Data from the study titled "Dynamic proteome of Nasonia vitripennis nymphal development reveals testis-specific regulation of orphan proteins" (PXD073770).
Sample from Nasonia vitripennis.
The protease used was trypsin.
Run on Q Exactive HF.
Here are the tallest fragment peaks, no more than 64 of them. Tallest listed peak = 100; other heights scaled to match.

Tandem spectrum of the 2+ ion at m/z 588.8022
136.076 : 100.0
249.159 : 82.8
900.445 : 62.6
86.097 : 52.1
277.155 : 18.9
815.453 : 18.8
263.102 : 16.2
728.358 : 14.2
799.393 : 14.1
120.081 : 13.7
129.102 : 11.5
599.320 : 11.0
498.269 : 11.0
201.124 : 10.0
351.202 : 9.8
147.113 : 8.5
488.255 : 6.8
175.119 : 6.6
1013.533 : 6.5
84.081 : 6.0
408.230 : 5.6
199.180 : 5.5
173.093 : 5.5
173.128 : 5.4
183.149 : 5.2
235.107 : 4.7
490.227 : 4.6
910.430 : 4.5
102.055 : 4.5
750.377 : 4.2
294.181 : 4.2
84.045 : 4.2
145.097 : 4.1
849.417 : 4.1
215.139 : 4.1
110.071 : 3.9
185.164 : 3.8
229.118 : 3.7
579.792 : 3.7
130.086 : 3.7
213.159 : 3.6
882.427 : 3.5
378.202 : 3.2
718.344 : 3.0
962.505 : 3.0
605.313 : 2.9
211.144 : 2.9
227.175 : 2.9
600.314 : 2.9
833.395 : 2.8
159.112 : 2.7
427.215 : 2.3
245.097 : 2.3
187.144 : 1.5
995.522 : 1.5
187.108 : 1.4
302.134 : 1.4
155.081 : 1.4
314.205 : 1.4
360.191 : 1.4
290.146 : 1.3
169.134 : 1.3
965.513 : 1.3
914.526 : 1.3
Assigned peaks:
ion	m/z
imm Y	136.076
a2+	249.159
y8+	900.445
imm L/I	86.097
b2+	277.155
y6+	728.358
y7+	799.393
imm F	120.081
y1-H2O+	129.102
y5+	599.320
y4+	498.269
y3+	351.202
y1+	147.113
y9+	1013.533
imm K-NH3	84.081
int. TA	173.093
imm E	102.055
y2+	294.181
imm E-H2O	84.045
int. TA-CO	145.097
int. LT	215.139
precursor-H2O++	579.792
y1-NH3+	130.086
y8-H2O+	882.427
b3+	378.202
int. LT-CO	187.144
y9-H2O+	995.522
int. TAE	302.134
int. TA-H2O	155.081
b3-H2O+	360.191
Leading candidate: YLTAETFGFK (firm, 99%)
Mods: none
Precursor error: +3.0 ppm
Measured neutral mass: 1175.590 Da